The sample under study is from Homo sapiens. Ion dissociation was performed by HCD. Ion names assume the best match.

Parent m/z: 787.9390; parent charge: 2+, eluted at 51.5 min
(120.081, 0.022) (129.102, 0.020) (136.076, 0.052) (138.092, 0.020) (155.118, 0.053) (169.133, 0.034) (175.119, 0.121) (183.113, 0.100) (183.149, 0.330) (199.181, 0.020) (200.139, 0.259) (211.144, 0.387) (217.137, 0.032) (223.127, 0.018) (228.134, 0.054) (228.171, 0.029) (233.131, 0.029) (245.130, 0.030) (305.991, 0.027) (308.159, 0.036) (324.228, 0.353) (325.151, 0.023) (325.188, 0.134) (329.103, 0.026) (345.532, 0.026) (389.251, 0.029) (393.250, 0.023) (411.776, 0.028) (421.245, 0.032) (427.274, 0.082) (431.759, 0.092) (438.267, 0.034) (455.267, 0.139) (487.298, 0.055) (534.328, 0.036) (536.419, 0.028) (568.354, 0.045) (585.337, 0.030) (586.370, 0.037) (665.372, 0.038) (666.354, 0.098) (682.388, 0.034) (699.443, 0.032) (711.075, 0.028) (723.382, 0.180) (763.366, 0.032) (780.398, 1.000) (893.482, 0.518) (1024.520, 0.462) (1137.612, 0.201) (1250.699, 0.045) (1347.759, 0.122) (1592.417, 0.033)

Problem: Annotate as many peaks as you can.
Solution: y1 at 175.119; y3 at 389.251; y6 at 666.354; y7 at 723.382; y8 at 780.398; y9 at 893.482; y10 at 1024.520; y11 at 1137.612; y12 at 1250.699; y13 at 1347.759; b2 at 228.134; b3 at 325.188; b4 at 438.267; b6 at 682.388; y8-NH3 at 763.366; b3-NH3 at 308.159; b4-NH3 at 421.245; b5-NH3 at 534.328; b6-NH3 at 665.372; a2 at 200.139; LP-CO internal at 183.149; LP internal at 211.144; LM-CO internal at 217.137; LM internal at 245.130; LPL internal at 324.228; PLLM internal at 455.267; PLLML internal at 568.354; imm(Y) at 136.076

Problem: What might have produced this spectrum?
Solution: NLPLLMLGGGGYTIR
Certainty: 0.99

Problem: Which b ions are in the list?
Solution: b2, b3, b4 and b6.

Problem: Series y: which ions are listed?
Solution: y1, y3, y6, y7, y8, y9, y10, y11, y12 and y13.